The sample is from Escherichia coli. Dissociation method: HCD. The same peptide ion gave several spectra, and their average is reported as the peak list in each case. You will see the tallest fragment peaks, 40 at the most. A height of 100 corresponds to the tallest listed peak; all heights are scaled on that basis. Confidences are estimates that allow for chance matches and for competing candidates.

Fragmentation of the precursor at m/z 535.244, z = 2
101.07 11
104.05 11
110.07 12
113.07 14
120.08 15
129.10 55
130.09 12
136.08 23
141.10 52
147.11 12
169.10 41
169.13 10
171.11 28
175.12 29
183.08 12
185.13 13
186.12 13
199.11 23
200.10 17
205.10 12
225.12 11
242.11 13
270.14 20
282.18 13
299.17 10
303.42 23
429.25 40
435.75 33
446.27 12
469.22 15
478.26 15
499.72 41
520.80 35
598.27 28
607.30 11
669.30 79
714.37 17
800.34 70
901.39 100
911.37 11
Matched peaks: 175.12 y1; 469.22 y3; 598.27 y4; 669.30 y5; 800.34 y6; 901.39 y7; 499.72 y8^2; 169.10 b2; 270.14 b3; 141.10 a2; 171.11 int(PT-28); 199.11 int(PT); 104.05 imm. M; 136.08 imm. Y
Peptide matches: {"APTMAEMYR": 0.99}
Formula: C45H72N12O14S2; Monoisotopic mass: 1068.4732 Da; Share of listed intensity explained: 55%; Stretches of unproven order: M7-Y8